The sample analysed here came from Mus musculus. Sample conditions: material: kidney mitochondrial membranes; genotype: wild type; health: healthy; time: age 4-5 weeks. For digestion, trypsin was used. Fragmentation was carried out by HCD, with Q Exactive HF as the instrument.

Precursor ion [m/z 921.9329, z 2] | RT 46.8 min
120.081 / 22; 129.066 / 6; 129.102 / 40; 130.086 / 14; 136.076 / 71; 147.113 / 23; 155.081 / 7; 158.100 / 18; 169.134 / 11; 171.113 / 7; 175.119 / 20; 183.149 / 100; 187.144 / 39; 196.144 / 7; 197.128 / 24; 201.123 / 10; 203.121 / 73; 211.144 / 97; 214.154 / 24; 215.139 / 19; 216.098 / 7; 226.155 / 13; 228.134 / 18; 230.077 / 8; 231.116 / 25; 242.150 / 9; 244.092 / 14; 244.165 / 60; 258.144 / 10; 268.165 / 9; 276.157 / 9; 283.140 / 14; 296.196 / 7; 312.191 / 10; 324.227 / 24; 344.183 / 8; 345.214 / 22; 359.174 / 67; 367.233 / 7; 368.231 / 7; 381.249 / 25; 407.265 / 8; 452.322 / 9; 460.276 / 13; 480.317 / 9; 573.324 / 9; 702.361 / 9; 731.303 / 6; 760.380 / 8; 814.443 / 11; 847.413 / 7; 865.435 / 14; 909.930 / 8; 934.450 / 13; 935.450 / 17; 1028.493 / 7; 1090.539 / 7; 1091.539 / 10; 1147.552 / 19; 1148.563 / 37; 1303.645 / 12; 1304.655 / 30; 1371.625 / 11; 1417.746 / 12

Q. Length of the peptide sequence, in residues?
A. Residue count: 15.

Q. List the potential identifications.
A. MVQINDNYYEDLTPK
Match confidence: 99%

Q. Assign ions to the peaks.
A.
129.102 → y1-H2O
130.086 → y1-NH3
136.076 → imm. Y
147.113 → y1
203.121 → a2
226.155 → y2-H2O
231.116 → b2
244.165 → y2
312.191 → int LTP
345.214 → y3
359.174 → b3
573.324 → y5
702.361 → y6
847.413 → y7-H2O
865.435 → y7
1028.493 → y8

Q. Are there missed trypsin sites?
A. None present.